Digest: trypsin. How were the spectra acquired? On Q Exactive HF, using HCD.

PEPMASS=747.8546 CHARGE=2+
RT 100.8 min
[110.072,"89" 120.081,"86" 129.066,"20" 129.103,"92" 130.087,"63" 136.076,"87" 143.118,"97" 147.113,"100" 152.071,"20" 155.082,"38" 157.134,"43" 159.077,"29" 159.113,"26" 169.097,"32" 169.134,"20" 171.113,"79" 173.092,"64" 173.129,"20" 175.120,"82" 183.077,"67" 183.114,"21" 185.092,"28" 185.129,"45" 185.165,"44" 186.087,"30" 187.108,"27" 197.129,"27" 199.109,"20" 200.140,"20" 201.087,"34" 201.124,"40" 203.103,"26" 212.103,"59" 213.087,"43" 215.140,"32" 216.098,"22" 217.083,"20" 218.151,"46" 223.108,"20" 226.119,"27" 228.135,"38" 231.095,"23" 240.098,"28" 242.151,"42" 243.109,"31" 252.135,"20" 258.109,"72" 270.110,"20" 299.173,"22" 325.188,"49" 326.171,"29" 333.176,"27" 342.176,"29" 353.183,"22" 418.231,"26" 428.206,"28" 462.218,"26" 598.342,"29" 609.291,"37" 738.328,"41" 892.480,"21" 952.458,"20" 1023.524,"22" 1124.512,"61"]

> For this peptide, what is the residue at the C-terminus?
Lysine (K).

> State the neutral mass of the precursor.
Taking the proton mass 1.00728 off the m/z and then multiplying by 2 gives 1493.695 Da.

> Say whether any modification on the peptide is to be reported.
No, none to report.

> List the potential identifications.
1) EAGLGDTIEFEDAK: confident, 99%

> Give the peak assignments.
147.113 y1
218.151 y2
333.176 y3
462.218 y4
609.291 y5
738.328 y6
952.458 y8
1124.512 y10
201.087 b2
258.109 b3
428.206 b5
129.103 y1-H2O
130.087 y1-NH3
200.140 y2-H2O
201.124 y2-NH3
183.077 b2-H2O
240.098 b3-H2O
353.183 b4-H2O
173.092 a2
228.135 GLG internal
242.151 AGL internal
299.173 AGLG internal
120.081 immonium F

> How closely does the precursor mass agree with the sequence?
theoretical_mz=747.8516; error=+4.1 ppm.

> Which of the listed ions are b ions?
b2, b3 and b5.

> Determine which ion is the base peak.
m/z 147.113, ion y1, the last residue (K), charge 1+.